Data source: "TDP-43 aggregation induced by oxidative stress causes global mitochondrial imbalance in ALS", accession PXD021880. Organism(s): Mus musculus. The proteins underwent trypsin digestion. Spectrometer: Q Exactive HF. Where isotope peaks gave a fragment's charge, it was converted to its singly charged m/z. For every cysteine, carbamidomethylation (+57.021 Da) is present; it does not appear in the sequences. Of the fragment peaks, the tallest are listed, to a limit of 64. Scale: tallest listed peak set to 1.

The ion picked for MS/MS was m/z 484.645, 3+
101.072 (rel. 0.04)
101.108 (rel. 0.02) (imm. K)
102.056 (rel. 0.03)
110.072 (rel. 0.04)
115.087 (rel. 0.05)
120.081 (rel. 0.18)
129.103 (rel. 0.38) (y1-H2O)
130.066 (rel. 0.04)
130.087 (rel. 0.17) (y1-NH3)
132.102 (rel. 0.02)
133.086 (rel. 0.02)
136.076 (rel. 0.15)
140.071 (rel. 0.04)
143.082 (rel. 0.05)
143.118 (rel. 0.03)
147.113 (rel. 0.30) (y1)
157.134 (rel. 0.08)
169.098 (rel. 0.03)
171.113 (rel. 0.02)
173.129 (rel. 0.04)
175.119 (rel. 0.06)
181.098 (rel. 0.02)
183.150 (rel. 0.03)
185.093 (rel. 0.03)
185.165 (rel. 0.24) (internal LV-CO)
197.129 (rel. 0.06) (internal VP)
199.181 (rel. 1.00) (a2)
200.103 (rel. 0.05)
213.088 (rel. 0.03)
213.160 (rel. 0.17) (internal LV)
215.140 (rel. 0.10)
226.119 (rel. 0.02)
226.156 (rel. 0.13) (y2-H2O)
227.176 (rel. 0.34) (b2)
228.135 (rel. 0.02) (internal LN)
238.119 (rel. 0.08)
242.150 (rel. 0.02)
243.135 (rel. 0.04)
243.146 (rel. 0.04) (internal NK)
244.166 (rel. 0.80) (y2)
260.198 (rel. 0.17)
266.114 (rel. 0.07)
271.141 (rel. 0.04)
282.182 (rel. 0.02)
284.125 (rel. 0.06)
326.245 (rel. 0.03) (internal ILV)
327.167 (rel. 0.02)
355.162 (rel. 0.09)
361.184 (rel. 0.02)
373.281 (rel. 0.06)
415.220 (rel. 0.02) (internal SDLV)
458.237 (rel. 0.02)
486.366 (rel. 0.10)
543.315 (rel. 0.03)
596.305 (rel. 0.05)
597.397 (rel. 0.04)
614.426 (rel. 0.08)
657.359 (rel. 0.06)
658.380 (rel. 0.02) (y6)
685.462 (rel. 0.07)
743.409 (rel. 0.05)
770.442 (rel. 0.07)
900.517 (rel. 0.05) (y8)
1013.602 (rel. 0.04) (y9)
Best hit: LILVLNKSDLVPK
Confidence in the match: 99%
Theoretical neutral mass: 1450.9123 Da | Matched intensity: 61% | Cleavages seen: 6 of 12 | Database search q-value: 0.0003 | Protein's organism: Mus musculus | Precursor neutral mass: 1450.913 Da